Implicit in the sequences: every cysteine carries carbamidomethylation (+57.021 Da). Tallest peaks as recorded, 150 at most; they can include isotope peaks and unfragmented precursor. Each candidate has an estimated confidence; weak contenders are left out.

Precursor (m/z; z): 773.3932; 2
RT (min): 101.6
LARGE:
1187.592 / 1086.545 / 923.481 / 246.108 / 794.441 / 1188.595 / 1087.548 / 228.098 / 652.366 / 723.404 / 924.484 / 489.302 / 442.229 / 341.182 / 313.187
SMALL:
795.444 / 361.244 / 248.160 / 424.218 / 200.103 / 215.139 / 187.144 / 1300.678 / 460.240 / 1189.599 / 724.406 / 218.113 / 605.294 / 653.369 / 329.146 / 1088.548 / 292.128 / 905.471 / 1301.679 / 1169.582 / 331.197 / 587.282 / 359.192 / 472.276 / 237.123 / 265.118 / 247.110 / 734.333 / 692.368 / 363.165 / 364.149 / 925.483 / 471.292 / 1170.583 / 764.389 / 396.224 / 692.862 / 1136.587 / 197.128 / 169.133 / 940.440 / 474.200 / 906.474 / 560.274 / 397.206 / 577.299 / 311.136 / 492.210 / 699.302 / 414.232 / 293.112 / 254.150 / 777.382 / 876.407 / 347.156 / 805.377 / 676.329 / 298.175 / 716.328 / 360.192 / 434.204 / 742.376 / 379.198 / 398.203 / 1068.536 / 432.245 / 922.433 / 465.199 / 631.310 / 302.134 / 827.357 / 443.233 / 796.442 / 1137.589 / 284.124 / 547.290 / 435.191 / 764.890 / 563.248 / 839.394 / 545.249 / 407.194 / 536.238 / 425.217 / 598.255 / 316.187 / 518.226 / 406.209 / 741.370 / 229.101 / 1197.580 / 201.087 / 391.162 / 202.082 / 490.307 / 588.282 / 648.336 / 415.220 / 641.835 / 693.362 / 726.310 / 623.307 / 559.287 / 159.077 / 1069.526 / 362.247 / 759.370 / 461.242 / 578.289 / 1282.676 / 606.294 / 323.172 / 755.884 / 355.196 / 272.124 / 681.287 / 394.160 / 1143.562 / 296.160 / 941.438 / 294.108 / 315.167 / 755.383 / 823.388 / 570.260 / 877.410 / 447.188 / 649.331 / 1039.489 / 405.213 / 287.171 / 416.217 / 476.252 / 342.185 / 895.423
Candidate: SGTLTYEAAYQLTK
Chance of being right: 99%
Modifications: none | Molecular formula: C69H108N16O24 | Calculated mass: 1544.7722 Da | Mass error: -0.3 ppm | Cleavages seen: 10 of 13 | Species: Aquifex aeolicus | Residues whose order the peaks leave open: S1-T3, T13-K14
Fragment assignments: 248.16 y2, 361.24 y3, 489.30 y4, 652.37 y5, 723.40 y6, 794.44 y7, 923.48 y8, 1086.55 y9, 1187.59 y10, 1300.68 y11, 246.11 b3, 359.19 b4, 460.24 b5, 623.31 b6, 823.39 b8, 471.29 y4-H2O, 472.28 y4-NH3, 905.47 y8-H2O, 1068.54 y9-H2O, 1069.53 y9-NH3, 1169.58 y10-H2O, 1282.68 y11-H2O, 641.84 y11-H2O++, 228.10 b3-H2O, 341.18 b4-H2O, 442.23 b5-H2O, 605.29 b6-H2O, 734.33 b7-H2O, 805.38 b8-H2O, 876.41 b9-H2O, 218.11 a3, 331.20 a4, 432.25 a5, 764.39 p-H2O++, 159.08 int(GT), 187.14 int(TL-CO), 197.13 int(TL-H2O), 201.09 int(EA), 215.14 int(TL), 237.12 int(TY-CO), 247.11 int(TY-H2O), 265.12 int(TY), 272.12 int(EAA), 292.13 int(YQ), 293.11 int(YE), 298.18 int(TLT-H2O), 316.19 int(TLT), 363.17 int(AYQ), 364.15 int(YEA), 394.16 int(TYE), 405.21 int(YQL), 434.20 int(AAYQ), 435.19 int(YEAA), 465.20 int(TYEA), 476.25 int(AYQL), 229.10 b3-H2O isotope, 342.19 b4-H2O isotope, 360.19 b4 isotope, 362.25 y3 isotope, 443.23 b5-H2O isotope, 461.24 b5 isotope, 490.31 y4 isotope, 606.29 b6-H2O isotope, 653.37 y5 isotope, 724.41 y6 isotope, 764.89 p-H2O++ isotope, 795.44 y7 isotope, 796.44 y7 2nd isotope, 877.41 b9-H2O isotope, 906.47 y8-H2O isotope, 924.48 y8 isotope, 925.48 y8 2nd isotope, 1087.55 y9 isotope, 1088.55 y9 2nd isotope, 1170.58 y10-H2O isotope, 1188.60 y10 isotope, 1189.60 y10 2nd isotope, 1301.68 y11 isotope

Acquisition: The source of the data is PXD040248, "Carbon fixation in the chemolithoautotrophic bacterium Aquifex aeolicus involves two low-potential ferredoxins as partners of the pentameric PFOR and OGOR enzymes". The biological material was derived from Aquifex aeolicus. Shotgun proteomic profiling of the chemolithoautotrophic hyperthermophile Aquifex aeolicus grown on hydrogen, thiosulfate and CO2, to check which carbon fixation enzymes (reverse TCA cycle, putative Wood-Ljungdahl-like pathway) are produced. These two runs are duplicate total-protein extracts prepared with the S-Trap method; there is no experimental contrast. The sample: strain: VF5; material: cells; medium: SME mineral medium with thiosulfate under H2/CO2; time: late exponential phase; extract: total protein extract (5% SDS), S-Trap digestion. Proteins were proteolysed with trypsin. Fragmentation by HCD; spectra measured on Q Exactive.